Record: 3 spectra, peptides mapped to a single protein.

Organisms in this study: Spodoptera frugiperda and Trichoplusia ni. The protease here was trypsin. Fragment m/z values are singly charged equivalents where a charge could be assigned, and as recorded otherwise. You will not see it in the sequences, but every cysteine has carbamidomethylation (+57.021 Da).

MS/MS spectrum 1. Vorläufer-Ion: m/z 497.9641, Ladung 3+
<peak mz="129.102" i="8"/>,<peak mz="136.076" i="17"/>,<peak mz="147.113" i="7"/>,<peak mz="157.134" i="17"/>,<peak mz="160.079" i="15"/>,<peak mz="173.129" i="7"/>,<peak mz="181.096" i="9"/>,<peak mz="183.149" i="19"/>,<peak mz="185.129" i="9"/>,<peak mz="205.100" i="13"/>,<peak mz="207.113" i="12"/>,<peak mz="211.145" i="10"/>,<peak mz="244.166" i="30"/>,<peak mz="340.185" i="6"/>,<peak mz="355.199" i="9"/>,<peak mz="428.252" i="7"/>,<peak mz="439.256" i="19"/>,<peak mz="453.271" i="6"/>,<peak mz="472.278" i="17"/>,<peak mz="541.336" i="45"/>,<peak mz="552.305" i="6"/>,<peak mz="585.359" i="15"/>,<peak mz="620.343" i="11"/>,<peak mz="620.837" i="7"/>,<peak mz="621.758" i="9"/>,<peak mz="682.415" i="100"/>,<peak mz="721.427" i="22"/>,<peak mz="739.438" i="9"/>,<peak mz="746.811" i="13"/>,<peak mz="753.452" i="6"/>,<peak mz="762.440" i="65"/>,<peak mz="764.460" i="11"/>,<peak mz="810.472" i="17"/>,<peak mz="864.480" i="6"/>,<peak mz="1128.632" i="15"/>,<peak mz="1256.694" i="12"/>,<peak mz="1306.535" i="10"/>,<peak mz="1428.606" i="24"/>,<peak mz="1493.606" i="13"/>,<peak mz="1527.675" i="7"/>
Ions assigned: 147.113 (y1 +K), 244.166 (y2 +P), 472.278 (y4 +VE), 585.359 (y5 +I), 682.415 (y6 +P), 753.452 (y7 +A), 428.252 (b4), 541.336 (b5 +I), 739.438 (b7 +PT), 810.472 (b8 +A), 129.102 (y1-H2O), 355.199 (y3-H2O), 721.427 (b7-H2O), 183.149 (IP-CO internal), 211.145 (IP internal), 340.185 (EIP internal), 439.256 (VEIP internal)
Interpretation: KAVEIPTAPIVEPK
Reliability: firm

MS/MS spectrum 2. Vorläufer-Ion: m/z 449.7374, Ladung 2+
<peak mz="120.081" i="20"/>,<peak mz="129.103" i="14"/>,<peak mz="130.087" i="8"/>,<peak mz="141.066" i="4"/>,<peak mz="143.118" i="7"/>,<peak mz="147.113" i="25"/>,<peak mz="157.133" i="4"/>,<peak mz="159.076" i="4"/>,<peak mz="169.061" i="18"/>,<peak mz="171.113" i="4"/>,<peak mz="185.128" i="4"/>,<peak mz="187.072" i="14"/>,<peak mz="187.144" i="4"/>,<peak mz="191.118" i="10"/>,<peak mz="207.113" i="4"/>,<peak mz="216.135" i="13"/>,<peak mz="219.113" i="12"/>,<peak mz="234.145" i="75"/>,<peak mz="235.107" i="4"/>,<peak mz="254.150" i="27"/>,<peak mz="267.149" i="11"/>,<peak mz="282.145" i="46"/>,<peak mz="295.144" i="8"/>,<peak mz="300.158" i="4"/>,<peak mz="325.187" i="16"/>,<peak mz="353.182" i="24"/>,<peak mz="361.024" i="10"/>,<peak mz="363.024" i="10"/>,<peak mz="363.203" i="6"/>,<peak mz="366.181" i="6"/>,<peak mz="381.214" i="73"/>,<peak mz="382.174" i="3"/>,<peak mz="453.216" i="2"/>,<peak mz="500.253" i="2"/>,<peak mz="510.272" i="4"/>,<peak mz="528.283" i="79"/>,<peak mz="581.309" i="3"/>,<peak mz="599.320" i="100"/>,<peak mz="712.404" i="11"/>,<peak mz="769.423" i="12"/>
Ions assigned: 147.113 (y1 +K), 234.145 (y2 +S), 381.214 (y3 +F), 528.283 (y4 +F), 599.320 (y5 +A), 712.404 (y6 +L), 769.423 (y7 +G), 187.072 (b2 +EG), 300.158 (b3 +L), 129.103 (y1-H2O), 130.087 (y1-NH3), 216.135 (y2-H2O), 363.203 (y3-H2O), 510.272 (y4-H2O), 581.309 (y5-H2O), 169.061 (b2-H2O), 282.145 (b3-H2O), 353.182 (b4-H2O), 500.253 (b5-H2O), 159.076 (a2), 143.118 (GL-CO internal), 157.133 (LA-CO internal), 171.113 (GL internal), 185.128 (LA internal), 191.118 (AF-CO internal), 207.113 (FS-CO internal), 219.113 (AF internal), 235.107 (FS internal), 267.149 (FF-CO internal), 295.144 (FF internal), 366.181 (AFF internal), 382.174 (FFS internal), 453.216 (AFFS internal), 120.081 (immonium F)
Interpretation: EGLAFFSK
Reliability: firm

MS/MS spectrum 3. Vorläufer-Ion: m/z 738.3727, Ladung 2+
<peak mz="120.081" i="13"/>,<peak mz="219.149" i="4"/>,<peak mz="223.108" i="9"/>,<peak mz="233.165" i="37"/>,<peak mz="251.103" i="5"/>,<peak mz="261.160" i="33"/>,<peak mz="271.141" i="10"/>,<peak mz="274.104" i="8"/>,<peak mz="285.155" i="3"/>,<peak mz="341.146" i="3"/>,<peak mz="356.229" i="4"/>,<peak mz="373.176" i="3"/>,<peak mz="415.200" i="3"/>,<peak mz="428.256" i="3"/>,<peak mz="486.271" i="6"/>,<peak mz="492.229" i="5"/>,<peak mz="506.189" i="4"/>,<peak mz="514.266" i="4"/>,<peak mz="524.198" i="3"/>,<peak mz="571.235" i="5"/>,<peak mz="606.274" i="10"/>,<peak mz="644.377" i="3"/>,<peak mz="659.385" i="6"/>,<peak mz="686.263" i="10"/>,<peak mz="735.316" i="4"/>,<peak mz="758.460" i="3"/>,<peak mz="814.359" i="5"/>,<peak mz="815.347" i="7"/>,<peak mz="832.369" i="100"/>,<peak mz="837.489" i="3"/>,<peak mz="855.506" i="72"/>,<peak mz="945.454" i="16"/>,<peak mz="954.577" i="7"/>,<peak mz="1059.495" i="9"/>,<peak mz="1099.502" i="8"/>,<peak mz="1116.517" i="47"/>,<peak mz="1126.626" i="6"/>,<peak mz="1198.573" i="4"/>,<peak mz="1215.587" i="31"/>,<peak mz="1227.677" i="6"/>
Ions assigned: 492.229 (y4), 606.274 (y5 +N), 735.316 (y6 +E), 832.369 (y7 +P), 945.454 (y8 +L), 1059.495 (y9 +N), 1116.517 (y10 +G), 1215.587 (y11 +V), 261.160 (b2 +LF), 644.377 (b6), 373.176 (y3-H2O), 814.359 (y7-H2O), 815.347 (y7-NH3), 514.266 (b5-NH3), 233.165 (a2), 271.141 (VGN internal), 285.155 (GNL internal), 341.146 (PEN internal), 571.235 (PENTE internal), 686.263 (PENTED internal), 120.081 (immonium F)
Interpretation: LFVGNLPENTEDK
Reliability: firm

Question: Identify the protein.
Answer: Probable RNA-binding protein CG14230 (LOC113495090, A0A7E5VMD2, Trichoplusia ni).

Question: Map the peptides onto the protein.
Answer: LFVGNLPENTEDK (7-19), KAVEIPTAPIVEPK (497-510), EGLAFFSK (528-535).

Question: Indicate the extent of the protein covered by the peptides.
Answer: 35/585 residues (6%).